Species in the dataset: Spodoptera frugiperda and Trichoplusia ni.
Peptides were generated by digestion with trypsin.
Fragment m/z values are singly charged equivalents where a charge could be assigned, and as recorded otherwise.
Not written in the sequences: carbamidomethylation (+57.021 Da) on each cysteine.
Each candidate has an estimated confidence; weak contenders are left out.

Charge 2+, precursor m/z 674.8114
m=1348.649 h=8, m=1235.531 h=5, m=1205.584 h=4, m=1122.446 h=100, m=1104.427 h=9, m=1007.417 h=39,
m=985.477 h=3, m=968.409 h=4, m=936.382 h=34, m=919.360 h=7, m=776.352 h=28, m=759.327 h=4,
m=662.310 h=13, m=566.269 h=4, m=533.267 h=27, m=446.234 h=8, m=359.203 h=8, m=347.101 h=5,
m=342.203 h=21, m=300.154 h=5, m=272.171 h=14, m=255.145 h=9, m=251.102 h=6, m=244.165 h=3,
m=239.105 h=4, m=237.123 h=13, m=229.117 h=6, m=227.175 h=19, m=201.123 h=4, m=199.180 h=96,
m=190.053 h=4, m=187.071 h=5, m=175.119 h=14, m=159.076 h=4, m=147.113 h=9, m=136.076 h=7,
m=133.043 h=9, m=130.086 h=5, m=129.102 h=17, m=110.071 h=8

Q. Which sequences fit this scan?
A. LIDACNESSSPR
How sure: 99%

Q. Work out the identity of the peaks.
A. [(133.04, "imm. C(cam)"), (159.08, "internal DA-CO"), (175.12, "y1"), (187.07, "internal DA"), (199.18, "a2"), (201.12, "internal ID-CO"), (227.18, "b2"), (229.12, "internal ID"), (255.15, "y2-NH3"), (272.17, "y2"), (300.15, "internal IDA"), (342.20, "b3"), (347.10, "internal DAC"), (359.20, "y3"), (446.23, "y4"), (533.27, "y5"), (662.31, "y6"), (759.33, "y7-NH3"), (776.35, "y7"), (919.36, "y8-NH3"), (936.38, "y8"), (1007.42, "y9"), (1104.43, "y10-H2O"), (1122.45, "y10"), (1235.53, "y11")]

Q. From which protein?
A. MAP kinase-activating death domain protein (SFRICE_004745, A0A2H1W5B8, Spodoptera frugiperda), residues 223 to 234; number of other genes with the same peptide: 2.